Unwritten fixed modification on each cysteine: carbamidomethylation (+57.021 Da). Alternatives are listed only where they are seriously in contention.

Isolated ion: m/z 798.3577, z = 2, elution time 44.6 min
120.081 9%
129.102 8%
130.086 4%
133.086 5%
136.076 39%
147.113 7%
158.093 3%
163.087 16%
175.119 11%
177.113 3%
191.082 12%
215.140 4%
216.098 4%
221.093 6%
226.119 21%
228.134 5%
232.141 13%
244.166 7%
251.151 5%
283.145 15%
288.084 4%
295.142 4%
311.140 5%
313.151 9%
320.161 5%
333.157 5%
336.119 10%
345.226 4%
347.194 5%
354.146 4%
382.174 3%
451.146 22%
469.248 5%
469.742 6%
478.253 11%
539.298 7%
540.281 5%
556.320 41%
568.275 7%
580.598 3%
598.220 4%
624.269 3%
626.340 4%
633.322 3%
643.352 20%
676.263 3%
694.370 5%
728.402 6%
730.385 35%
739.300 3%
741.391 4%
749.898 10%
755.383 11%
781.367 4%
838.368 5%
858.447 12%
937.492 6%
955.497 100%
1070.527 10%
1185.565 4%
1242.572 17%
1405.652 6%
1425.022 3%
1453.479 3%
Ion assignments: 175.12 -> y1 | 232.14 -> y2 | 345.23 -> y3 | 556.32 -> y5 | 643.35 -> y6 | 730.39 -> y7 | 858.45 -> y8 | 955.50 -> y9 | 478.25 -> y9^2 | 1070.53 -> y10 | 1242.57 -> y12 | 191.08 -> b1 | 354.15 -> b2 | 158.09 -> y1-NH3 | 539.30 -> y5-NH3 | 937.49 -> y9-H2O | 469.25 -> y9-H2O^2 | 469.74 -> y9-NH3^2 | 163.09 -> a1 | 216.10 -> internal-QS | 221.09 -> internal-YG | 226.12 -> internal-PQ | 228.13 -> internal-NL | 288.08 -> internal-GDD | 295.14 -> internal-PQS-H2O | 313.15 -> internal-PQS | 336.12 -> internal-YGD | 451.15 -> internal-YGDD | 120.08 -> imm F | 136.08 -> imm Y
Shortlist: {"(carb)-FYGDDPQSSPNLGR": 0.99}
Mods: carbamylation on the N-terminus
Error: -0.2 ppm
Intensity explained: 72%
Taxon: Homo sapiens
Order taken from the database: G3-D4, P10-N11

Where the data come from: This one is from Homo sapiens. Conditions of this sample: clinical group: histologically normal; time: adult; material: monocytes; extract: basic reversed-phase peptide fractionation; method: basic reversed-phase fractionation, LTQ Orbitrap Elite; fraction: 20. Proteolytic enzyme: trypsin. Tandem mass spectra were obtained by HCD.